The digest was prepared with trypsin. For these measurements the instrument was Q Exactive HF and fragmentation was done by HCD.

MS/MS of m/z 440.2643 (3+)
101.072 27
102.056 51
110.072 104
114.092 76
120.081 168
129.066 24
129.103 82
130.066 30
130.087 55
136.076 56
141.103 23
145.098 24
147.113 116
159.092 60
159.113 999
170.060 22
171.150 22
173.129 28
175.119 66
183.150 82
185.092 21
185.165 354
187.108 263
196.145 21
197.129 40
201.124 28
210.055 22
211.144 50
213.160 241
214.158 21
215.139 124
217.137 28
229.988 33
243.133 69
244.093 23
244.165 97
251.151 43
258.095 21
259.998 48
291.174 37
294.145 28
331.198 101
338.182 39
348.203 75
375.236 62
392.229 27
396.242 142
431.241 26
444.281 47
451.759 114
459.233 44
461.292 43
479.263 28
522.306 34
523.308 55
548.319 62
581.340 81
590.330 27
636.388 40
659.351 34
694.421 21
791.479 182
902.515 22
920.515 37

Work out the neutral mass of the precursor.
1317.771 Da, the result of (m/z minus 1.00728) times 3.

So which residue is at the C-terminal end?
Lysine, symbol K.

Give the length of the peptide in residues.
It has 12 residues.

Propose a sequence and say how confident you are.
SVVLEPIHISPK, high, 99%

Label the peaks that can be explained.
159.113 a2 | 185.165 int(VL-CO) | 187.108 b2 | 213.160 int(VL) | 791.479 y7 | 396.242 y7 2+ | 215.139 int(LE-CO) | 147.113 y1 | 451.759 y8-H2O 2+ | 110.072 immonium H | 331.198 y3 | 244.165 y2 | 129.103 y1-H2O | 183.150 int(PI-CO) | 581.340 y5 | 348.203 int(PIH) | 243.133 int(LE) | 548.319 int(PIHIS) | 130.087 y1-NH3 | 102.056 immonium E | 211.144 int(PI) | 444.281 y4 | 251.151 int(IH) | 338.182 int(HIS) | 291.174 y5 2+ | 920.515 y8 | 201.124 int(IS) | 173.129 int(IS-CO) | 902.515 y8-H2O | 185.092 int(SP) | 694.421 y6

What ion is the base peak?
m/z 159.113 is assigned as a2, that is, the first 2 residues (SV), charge 1+, minus CO.